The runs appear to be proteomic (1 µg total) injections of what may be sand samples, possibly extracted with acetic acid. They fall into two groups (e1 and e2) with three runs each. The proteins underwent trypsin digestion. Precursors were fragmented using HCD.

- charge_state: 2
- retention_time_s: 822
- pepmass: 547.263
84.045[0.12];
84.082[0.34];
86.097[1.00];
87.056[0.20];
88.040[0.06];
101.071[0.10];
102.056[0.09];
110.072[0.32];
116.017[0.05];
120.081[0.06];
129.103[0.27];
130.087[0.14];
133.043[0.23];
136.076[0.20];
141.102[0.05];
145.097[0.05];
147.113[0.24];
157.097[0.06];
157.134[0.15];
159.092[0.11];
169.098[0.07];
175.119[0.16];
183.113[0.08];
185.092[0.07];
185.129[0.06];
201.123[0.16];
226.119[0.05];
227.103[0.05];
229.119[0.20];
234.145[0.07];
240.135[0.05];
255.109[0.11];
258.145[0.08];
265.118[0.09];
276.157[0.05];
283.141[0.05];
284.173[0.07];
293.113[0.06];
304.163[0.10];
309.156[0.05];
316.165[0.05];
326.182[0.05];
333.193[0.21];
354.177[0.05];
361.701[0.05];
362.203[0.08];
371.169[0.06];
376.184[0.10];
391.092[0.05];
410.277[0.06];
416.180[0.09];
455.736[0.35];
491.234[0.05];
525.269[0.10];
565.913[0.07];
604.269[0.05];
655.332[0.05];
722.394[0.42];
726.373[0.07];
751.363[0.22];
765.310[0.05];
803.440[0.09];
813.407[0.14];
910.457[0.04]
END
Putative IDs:
- LDNPEYQSK (prob. 99%)
Monoisotopic mass: 1092.5088 Da
Share of listed intensity explained: 46%
Cleavages seen: 6 of 8
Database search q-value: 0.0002
Observed mass: 1092.511 Da
Residues the ladder does not order: L1-D2, P4-E5
Peak annotations: E-H2O immonium at 84.045, K-NH3 immonium at 84.082, L/I immonium at 86.097, N immonium at 87.056, D immonium at 88.040, Q immonium at 101.071, E immonium at 102.056, y1-H2O at 129.103, y1-NH3 at 130.087, Y immonium at 136.076, y1 at 147.113, a2 at 201.123, b2 at 229.119, y2 at 234.145, y3 at 362.203, y6^2 at 376.184, y4 at 525.269, y6 at 751.363